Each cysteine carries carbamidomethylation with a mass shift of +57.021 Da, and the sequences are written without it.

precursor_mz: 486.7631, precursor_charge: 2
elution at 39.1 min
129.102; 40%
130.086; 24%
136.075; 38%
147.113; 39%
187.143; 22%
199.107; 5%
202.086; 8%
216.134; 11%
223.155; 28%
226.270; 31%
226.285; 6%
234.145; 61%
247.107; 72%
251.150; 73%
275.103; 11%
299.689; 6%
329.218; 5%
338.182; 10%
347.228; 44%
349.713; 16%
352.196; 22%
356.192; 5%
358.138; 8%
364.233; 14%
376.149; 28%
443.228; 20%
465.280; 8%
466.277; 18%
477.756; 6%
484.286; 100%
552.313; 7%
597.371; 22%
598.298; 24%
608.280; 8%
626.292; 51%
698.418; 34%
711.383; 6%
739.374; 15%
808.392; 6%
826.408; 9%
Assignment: [Glu->pyro-Glu]-EYTIHLSK
Estimated probability: 75%
Precursor neutral mass: 971.512 Da
Assignments:
* 129.102 = y1-H2O
* 130.086 = y1-NH3
* 136.075 = imm Y
* 147.113 = y1
* 216.134 = y2-H2O
* 223.155 = IH-CO internal
* 234.145 = y2
* 247.107 = a2
* 251.150 = IH internal
* 275.103 = b2
* 329.218 = y3-H2O
* 338.182 = HLS internal
* 347.228 = y3
* 349.713 = y6 2+
* 352.196 = TIH internal
* 358.138 = b3-H2O
* 364.233 = IHL internal
* 376.149 = b3
* 465.280 = TIHL internal
* 466.277 = y4-H2O
* 477.756 = p-H2O 2+
* 484.286 = y4
* 597.371 = y5
* 598.298 = a5
* 608.280 = b5-H2O
* 626.292 = b5
* 698.418 = y6
* 711.383 = a6
* 739.374 = b6
* 808.392 = b7-H2O
* 826.408 = b7

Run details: Species in the dataset: Synechocystis sp. PCC 6803 and Chlamydomonas reinhardtii. Sample conditions: extract: co-immunoprecipitation eluate, in-gel trypsin digest. The sample was digested using trypsin. Fragmentation: HCD.